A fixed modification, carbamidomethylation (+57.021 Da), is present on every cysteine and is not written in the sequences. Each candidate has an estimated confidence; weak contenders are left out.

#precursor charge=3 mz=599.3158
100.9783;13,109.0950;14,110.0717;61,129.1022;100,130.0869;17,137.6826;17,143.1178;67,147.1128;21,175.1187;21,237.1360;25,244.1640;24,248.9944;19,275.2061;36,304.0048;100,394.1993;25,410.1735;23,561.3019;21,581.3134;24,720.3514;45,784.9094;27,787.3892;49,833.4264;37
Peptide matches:
1. INSNAHINVLSNEDKK 90%
PTMs: none
Bond coverage: 5 of 15
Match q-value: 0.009
Precursor neutral mass: 1794.926 Da
Order not shown by the fragments: I1-N2, S3-V9, S11-D14
Fragment ions: 147.1128 -> y1 | 275.2061 -> y2 | 720.3514 -> y6 | 833.4264 -> y7 | 784.9094 -> y14(2+) | 129.1022 -> y1-H2O | 130.0869 -> y1-NH3 | 110.0717 -> immonium H

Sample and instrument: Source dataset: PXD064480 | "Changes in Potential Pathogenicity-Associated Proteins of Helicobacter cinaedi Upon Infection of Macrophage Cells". organism=Helicobacter cinaedi CCUG 18818 = ATCC BAA-847. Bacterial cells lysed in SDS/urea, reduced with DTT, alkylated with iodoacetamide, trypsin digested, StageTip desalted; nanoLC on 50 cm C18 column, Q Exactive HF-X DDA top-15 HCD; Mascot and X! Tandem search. The sample: strain: ATCC BAA-847. Digestion enzyme: trypsin.